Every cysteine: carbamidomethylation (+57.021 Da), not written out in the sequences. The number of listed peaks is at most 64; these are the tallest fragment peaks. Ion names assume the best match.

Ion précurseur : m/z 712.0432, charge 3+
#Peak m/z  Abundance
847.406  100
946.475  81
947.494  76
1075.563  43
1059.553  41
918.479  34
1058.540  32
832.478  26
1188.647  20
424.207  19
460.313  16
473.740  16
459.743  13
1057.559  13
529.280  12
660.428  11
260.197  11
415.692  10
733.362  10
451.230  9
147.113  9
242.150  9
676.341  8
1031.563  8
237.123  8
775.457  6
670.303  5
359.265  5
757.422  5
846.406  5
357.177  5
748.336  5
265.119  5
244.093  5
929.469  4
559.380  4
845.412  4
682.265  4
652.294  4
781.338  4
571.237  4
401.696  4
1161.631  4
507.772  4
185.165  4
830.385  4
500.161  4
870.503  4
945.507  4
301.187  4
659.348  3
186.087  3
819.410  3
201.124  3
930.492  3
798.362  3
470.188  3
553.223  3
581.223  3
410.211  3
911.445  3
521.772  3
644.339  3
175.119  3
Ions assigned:
- 147.11: y1
- 260.20: y2
- 359.27: y3
- 460.31: y4
- 559.38: y5
- 660.43: y6
- 775.46: y7
- 832.48: y8
- 1075.56: y10
- 1188.65: y11
- 676.34: b6
- 733.36: b7
- 847.41: b8
- 424.21: b8^2
- 946.48: b9
- 473.74: b9^2
- 1059.55: b10
- 1057.56: y10-H2O
- 1058.54: y10-NH3
- 529.28: y10-H2O^2
- 830.39: b8-NH3
- 415.69: b8-NH3^2
- 521.77: b10-NH3^2
- 819.41: a8
- 918.48: a9
- 1031.56: a10
- 201.12: internal TV
- 242.15: internal LQ
- 244.09: internal QD
- 357.18: internal LQD
Candidates:
1. VYRDAAGNVLQDGDTVTVIK 99%
Modified residues: none
Formula: C92H152N26O32
Monoisotopic mass: 2133.1066 Da
From protein: Alkylphosphonate uptake (H16_B1008, Q0K2H5)
Protein's organism: Cupriavidus necator
Measured neutral mass: 2133.108 Da
Order not shown by the fragments: V1-A6, Q11-D12

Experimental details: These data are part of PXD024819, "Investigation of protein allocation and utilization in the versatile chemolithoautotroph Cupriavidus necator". Taxon: Cupriavidus necator H16. Sample conditions: strain: H16 (DSM 428); genome: GCA_000009285.2; material: whole cells; setting: chemostat steady state; medium: minimal medium, ammonium limitation (fructose carbon source); dilution rate: 0.20 per hour. Proteins were cut into peptides with trypsin. Instrument: Q Exactive HF; fragmentation: HCD.